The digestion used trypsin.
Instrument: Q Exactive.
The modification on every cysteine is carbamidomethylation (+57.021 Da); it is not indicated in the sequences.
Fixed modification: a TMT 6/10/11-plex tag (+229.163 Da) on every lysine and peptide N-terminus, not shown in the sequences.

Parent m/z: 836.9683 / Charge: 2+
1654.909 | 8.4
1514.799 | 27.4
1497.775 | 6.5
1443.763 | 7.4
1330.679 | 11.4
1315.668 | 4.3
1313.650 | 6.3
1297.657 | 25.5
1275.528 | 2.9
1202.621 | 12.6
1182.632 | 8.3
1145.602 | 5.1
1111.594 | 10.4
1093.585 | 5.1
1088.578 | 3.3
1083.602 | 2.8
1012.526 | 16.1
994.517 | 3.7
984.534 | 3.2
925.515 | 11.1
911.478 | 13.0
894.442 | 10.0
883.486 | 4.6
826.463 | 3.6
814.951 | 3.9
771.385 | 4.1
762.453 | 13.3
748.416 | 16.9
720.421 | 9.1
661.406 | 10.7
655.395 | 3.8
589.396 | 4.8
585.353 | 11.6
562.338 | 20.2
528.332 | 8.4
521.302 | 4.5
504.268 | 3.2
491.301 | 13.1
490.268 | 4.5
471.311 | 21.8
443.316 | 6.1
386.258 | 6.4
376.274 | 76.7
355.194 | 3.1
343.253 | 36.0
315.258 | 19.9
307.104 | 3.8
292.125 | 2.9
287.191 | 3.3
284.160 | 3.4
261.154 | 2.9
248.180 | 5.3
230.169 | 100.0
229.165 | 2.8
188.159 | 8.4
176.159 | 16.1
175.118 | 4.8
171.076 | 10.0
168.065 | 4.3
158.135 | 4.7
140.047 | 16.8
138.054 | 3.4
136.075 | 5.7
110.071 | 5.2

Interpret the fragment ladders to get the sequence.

The neutral mass calculated from the precursor m/z 836.9683 and charge 2+ is 1671.922 Da.

We read the y series from the C-terminus, starting from water plus a proton (19.018):
y1 376.274: +357.256 = K(+229.16)
y2 491.301: +115.027 = D
y3 562.338: +71.037 = A
y4 661.406: +99.068 = V
y5 762.453: +101.047 = T
y6 925.515: +163.062 = Y
y7 1088.578: +163.063 = Y
y8 1145.602: +57.024 = G
y9 1202.621: +57.019 = G
y10 1330.679: +128.058 = Q
Last y -> MH+ (whole peptide): 342.25 = L/I with the terminal +229.16

b series, read from the N-terminus, beginning at a proton (1.007):
b1 343.253: +342.246 = L/I with the terminal +229.16
b2 471.311: +128.058 = Q
b3 528.332: +57.021 = G
b4 585.353: +57.021 = G
b5 748.416: +163.063 = Y
b6 911.478: +163.062 = Y
b7 1012.526: +101.048 = T
b8 1111.594: +99.068 = V
b9 1182.632: +71.038 = A
b10 1297.657: +115.025 = D
Interval from the last b ion to the full peptide (MH+ less H2O): 357.26 = K(+229.16)

The peptide assignment is LQGGYYTVADK, for which the calculated mass is 1671.924 Da. The steps do not tell L from I, so the letters chosen there are not shown by the ladders.

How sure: almost certain, 99%
What each peak is:
- 376.274: y1+
- 491.301: y2+
- 562.338: y3+
- 661.406: y4+
- 762.453: y5+
- 925.515: y6+
- 1088.578: y7+
- 1145.602: y8+
- 1202.621: y9+
- 1330.679: y10+
- 343.253: b1+
- 471.311: b2+
- 528.332: b3+
- 585.353: b4+
- 748.416: b5+
- 911.478: b6+
- 1012.526: b7+
- 1111.594: b8+
- 1182.632: b9+
- 1297.657: b10+
- 1313.650: y10-NH3+
- 994.517: b7-H2O+
- 1093.585: b8-H2O+
- 315.258: a1+
- 443.316: a2+
- 720.421: a5+
- 883.486: a6+
- 984.534: a7+
- 1083.602: a8+
- 136.075: Imm-Y
- 230.169: cleaved tag